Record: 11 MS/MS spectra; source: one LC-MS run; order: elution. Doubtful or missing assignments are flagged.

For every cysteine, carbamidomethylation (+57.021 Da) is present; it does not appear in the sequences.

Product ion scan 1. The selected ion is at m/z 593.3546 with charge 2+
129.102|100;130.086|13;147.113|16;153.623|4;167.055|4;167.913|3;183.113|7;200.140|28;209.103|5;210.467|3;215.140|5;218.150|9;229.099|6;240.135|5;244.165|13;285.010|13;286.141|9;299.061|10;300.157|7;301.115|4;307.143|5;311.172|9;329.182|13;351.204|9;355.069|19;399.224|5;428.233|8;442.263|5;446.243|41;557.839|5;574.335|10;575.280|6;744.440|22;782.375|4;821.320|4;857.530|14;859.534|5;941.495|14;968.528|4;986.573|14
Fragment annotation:
129.102: y(1)-H2O
130.086: y(1)-NH3
147.113: y(1)
183.113: b(2)-NH3
200.140: b(2)
218.150: y(2)
229.099: internal-PM
300.157: internal-ELG
311.172: b(3)-H2O
329.182: b(3)
399.224: internal-ELGV
428.233: y(4)-H2O
442.263: b(4)
446.243: y(4)
557.839: y(10)++
744.440: y(7)
857.530: y(8)
986.573: y(9)
First choice: AKELGVK[+14.0157]PMAK
Chance of being right: 0.55

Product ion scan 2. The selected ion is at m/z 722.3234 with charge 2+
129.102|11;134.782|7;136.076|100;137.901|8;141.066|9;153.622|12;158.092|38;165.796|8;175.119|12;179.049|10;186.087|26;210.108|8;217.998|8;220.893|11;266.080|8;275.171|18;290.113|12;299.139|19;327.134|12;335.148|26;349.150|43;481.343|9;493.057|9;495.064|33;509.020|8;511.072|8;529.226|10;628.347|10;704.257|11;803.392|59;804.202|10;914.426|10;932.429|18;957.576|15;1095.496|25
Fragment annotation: none made
First choice: no confident match

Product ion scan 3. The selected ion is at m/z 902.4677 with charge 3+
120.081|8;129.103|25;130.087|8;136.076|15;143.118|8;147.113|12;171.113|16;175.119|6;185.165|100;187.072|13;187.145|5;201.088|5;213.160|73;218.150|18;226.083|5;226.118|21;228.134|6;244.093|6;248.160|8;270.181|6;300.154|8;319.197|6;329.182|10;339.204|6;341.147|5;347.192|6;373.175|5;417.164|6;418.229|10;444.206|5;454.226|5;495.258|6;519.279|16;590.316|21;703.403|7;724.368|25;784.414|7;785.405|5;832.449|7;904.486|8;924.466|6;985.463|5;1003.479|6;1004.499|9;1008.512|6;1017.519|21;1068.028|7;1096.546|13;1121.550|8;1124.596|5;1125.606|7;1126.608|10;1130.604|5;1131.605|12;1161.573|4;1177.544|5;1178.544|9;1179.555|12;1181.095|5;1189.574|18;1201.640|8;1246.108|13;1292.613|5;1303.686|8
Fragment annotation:
129.103: y(1)-H2O
130.087: y(1)-NH3
136.076: imm Y
147.113: y(1)
185.165: a(2)
213.160: b(2)
1017.519: b(18)-H2O++
1096.546: y(18)++
1189.574: y(20)++
1246.108: y(21)++
First choice: LVLVSSNYKEEVM[+15.9949]QKLSSYNIDK with an M+2 precursor
Chance of being right: 0.55

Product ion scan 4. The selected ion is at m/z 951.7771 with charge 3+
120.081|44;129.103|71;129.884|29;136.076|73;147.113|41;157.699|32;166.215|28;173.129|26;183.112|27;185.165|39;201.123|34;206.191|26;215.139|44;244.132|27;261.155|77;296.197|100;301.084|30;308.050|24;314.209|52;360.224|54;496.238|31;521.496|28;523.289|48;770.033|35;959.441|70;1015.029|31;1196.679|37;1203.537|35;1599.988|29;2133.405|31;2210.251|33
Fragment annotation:
120.081: imm F
129.103: y(1)-H2O
136.076: imm Y
147.113: y(1)
173.129: a(2)
183.112: b(2)-H2O
201.123: b(2)
215.139: internal-TL
244.132: y(2)-NH3
261.155: y(2)
296.197: b(3)-H2O
314.209: b(3)
360.224: y(3)
523.289: y(4)
959.441: y(8)
First choice: VTLVFNKEMDSGTLN[+0.9840]DEGSYEYVNK
Chance of being right: 0.50
Other contenders: VTLVFN[+0.9840]KEMDSGTLNDEGSYEYVNK, 0.25; VTLVFNKEMDSGTLNDEGSYEYVNK with an M+1 precursor, 0.15
A deamidated peptide is hard to tell from a heavier isotope of the unmodified one.

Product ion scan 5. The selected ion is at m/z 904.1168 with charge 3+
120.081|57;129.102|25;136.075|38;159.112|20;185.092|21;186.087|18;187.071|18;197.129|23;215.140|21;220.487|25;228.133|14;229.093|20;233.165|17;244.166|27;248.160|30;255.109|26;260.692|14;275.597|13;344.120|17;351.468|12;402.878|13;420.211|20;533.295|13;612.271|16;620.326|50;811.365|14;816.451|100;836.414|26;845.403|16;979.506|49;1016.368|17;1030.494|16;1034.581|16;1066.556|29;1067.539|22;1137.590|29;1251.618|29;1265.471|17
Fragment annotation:
120.081: imm F
129.102: y(1)-H2O
136.075: imm Y
186.087: internal-QG
197.129: internal-PV
228.133: internal-LN
229.093: internal-NN
233.165: a(2)
248.160: y(2)
344.120: internal-NND
420.211: y(4)
533.295: y(5)
620.326: y(6)
816.451: y(8)
845.403: b(7)
979.506: y(9)
1030.494: b(9)
1066.556: y(10)
1137.590: y(11)
1251.618: y(12)
First choice: FLNNDLQGQSVEINASYPVSLGDTK with an M+1 precursor
Chance of being right: 0.90
Elemental formula: C118H185N31O42 | Residues whose order the peaks leave open: F1-Q7, G8-Q9, S10-I13, P18-V19, G22-D23, T24-K25

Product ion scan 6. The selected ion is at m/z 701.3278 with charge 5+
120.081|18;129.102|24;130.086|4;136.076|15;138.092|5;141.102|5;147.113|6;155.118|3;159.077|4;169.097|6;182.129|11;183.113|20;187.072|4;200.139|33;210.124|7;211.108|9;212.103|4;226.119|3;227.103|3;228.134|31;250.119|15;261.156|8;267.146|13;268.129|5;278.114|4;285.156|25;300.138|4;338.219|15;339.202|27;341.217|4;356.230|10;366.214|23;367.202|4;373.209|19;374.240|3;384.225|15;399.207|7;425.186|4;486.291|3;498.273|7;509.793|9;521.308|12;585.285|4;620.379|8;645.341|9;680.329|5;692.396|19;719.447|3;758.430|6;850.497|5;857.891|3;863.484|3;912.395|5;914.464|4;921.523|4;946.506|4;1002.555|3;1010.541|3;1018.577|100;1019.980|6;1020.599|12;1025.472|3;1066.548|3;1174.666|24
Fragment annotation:
120.081: imm F
129.102: y(1)-H2O
130.086: y(1)-NH3
136.076: imm Y
147.113: y(1)
200.139: a(2)
210.124: b(2)-H2O
211.108: b(2)-NH3
228.134: b(2)
285.156: internal-NAV
585.285: b(5)
680.329: y(17)+++
857.891: y(14)++
912.395: y(7)
1019.980: b(18)++
1025.472: y(8)
First choice: LNVEEISTEGEFDPNIHNAVMHIEDDKYDK with an M+1 precursor
Chance of being right: 0.90
Elemental formula: C151H229N39O55S | Residues whose order the peaks leave open: L1-N2, V3-E5, I6-D13, P14-I16, H17-N18, A19-H22, E24-D29

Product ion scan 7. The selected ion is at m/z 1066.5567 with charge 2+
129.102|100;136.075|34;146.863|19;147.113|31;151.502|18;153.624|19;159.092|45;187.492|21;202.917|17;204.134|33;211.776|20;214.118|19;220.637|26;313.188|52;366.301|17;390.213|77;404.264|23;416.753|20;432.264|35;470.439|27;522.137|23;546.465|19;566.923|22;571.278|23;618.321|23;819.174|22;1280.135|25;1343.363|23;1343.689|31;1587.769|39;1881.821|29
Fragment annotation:
129.102: y(1)-H2O
147.113: y(1)
159.092: imm W
204.134: y(2)
214.118: internal-GGV
390.213: y(3)
404.264: a(4)
432.264: b(4)
618.321: y(5)
1343.689: y(13)
1587.769: y(15)
First choice: FKGVIEN[+0.9840]GGGVIENVDIWGK
Chance of being right: 0.85
Elemental formula: C97H150N24O30 | Residues whose order the peaks leave open: F1-V4, E6-N7, G8-V15, D16-I17

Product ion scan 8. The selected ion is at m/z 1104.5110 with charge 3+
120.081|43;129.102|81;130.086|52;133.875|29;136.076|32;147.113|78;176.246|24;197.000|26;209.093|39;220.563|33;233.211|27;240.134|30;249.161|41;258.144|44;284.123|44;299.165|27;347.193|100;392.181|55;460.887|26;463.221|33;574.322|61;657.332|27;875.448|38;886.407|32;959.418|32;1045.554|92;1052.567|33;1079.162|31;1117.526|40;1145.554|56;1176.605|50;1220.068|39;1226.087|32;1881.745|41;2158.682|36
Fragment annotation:
120.081: imm F
129.102: y(1)-H2O
130.086: y(1)-NH3
136.076: imm Y
147.113: y(1)
249.161: a(2)
258.144: y(2)-H2O
347.193: y(3)
392.181: b(3)
463.221: b(4)
574.322: y(5)
657.332: y(12)++
875.448: y(8)
1045.554: y(10)
1176.605: y(11)
First choice: IYDAM[+15.9949]LHDGLIDSFNNYHMGITAENIAEK
Chance of being right: 0.85
Other contenders: IYDAMLHDGLIDSFNNYHM[+15.9949]GITAENIAEK, 0.05
These differ only in where the modification sits.
Elemental formula: C145H219N37O48S2 | Residues whose order the peaks leave open: I1-D3, M5-Y17, G20-I21, T22-E24, N25-I26, A27-E28

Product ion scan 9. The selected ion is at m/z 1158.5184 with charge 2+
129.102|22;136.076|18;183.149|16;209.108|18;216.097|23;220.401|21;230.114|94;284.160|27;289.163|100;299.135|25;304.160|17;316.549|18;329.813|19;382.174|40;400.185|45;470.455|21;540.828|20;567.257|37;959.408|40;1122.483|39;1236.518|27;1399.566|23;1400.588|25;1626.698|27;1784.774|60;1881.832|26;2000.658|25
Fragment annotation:
136.076: imm Y
216.097: internal-QS
230.114: b(2)
289.163: y(2)
299.135: b(3)-H2O
400.185: b(4)-H2O
567.257: y(4)
959.408: y(7)
1122.483: y(8)
1236.518: y(9)
1399.566: y(10)
1626.698: y(12)
1784.774: y(14)
First choice: TQSTIGTNLYNYFMNYDNR with an M+1 precursor
Chance of being right: 0.99
Elemental formula: C101H147N27O34S | Residues whose order the peaks leave open: T1-Q2, S3-I5, G6-T7, N8-L9, F13-N15, Y16-D17, N18-R19

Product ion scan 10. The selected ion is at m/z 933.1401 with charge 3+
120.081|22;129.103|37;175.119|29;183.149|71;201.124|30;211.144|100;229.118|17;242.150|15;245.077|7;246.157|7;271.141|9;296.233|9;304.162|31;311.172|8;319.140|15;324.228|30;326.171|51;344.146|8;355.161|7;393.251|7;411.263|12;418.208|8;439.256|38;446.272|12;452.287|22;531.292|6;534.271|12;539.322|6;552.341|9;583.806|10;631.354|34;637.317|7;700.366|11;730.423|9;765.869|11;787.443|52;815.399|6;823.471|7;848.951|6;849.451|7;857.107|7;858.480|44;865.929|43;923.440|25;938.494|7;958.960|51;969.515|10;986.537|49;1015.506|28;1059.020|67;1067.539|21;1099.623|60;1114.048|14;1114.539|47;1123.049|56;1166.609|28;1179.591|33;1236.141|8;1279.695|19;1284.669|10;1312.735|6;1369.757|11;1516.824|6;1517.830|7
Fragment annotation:
175.119: y(1)
183.149: internal-LP-CO
201.124: a(2)
211.144: internal-LP
229.118: b(2)
242.150: internal-IQ
304.162: y(2)
324.228: internal-LPL
326.171: b(3)
411.263: a(4)
439.256: b(4)
452.287: internal-PLIQ
539.322: internal-PLIQS
552.341: b(5)
637.317: y(11)++
700.366: y(6)
765.869: y(14)++
815.399: y(15)++
865.929: y(16)++
923.440: y(17)++
958.960: y(18)++
1015.506: y(19)++
1059.020: y(20)++
1114.048: y(21)-H2O++
1114.539: y(21)-NH3++
1123.049: y(21)++
1179.591: y(22)++
1236.141: y(23)++
1284.669: y(24)++
First choice: DLPLIQSLADTVGAELGCSRPVAEER with an M+1 precursor
Chance of being right: 0.99
Elemental formula: C118H198N34O42S | Residues whose order the peaks leave open: D1-L2, G13-E15, L16-R20, P21-E24

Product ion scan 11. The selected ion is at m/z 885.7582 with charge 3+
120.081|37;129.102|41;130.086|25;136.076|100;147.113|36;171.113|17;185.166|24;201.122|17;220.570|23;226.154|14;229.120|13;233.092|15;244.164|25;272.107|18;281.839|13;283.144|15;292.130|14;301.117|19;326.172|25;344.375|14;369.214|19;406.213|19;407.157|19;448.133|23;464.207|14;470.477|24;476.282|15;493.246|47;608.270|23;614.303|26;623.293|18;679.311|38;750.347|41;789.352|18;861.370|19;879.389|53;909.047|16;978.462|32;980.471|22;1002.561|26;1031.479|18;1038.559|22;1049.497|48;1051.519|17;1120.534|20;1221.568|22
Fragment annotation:
129.102: y(1)-H2O
130.086: y(1)-NH3
147.113: y(1)
406.213: y(3)
493.246: y(4)
608.270: y(5)
679.311: y(6)
750.347: y(7)
789.352: b(8)
879.389: y(8)
978.462: y(9)
1031.479: b(10)
1049.497: y(10)
1120.534: y(11)
First choice: M[+15.9949]N[+0.9840]GEAIGVIETIGMTAAVEAADSCVK with an M+1 precursor
Chance of being right: 0.45
Other contenders: MNGEAIGVIETIGM[+15.9949]TAAVEAADSCVK with an M+2 precursor, 0.40; M[+15.9949]NGEAIGVIETIGMTAAVEAADSCVK with an M+2 precursor, 0.05

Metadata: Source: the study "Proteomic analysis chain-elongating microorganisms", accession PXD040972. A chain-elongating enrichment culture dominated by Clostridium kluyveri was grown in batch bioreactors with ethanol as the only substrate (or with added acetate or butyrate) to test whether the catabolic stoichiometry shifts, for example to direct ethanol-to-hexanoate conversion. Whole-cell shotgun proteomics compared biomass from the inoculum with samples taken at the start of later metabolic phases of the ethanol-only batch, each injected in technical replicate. Sample details: organism: Clostridium kluyveri-dominated enrichment culture; material: cell pellet; medium: mineral medium. Protease used: trypsin. The peptide ions were fragmented by HCD; the mass spectrometer was Q Exactive.